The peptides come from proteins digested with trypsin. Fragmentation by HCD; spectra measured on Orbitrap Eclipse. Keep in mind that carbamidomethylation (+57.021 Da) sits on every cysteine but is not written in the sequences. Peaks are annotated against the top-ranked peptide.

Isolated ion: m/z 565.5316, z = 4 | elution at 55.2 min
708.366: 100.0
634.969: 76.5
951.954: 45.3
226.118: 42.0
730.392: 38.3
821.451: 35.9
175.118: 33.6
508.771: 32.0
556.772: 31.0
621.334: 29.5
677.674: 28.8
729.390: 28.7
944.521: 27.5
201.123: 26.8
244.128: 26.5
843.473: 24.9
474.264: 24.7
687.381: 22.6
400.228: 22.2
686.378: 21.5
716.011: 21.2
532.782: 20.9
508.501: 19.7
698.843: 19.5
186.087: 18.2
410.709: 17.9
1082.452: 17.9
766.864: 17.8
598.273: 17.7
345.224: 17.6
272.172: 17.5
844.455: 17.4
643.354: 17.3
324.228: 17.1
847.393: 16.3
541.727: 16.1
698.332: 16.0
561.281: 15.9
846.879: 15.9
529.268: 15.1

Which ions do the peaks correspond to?
708.366 -> y6, 634.969 -> y16+++, 951.954 -> y16++, 821.451 -> y7, 175.118 -> y1, 621.334 -> y5, 677.674 -> y17+++, 201.123 -> a2, 244.128 -> int DK, 474.264 -> y4, 716.011 -> y18+++, 532.782 -> y9++, 508.501 -> y17++++, 766.864 -> y13++, 598.273 -> b10++, 345.224 -> y3, 698.332 -> y12++, 561.281 -> precursor-NH3++++, 846.879 -> y14++

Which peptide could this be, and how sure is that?
IDKPLCHSEDDKLSFEAVR
Estimated confidence: 0.99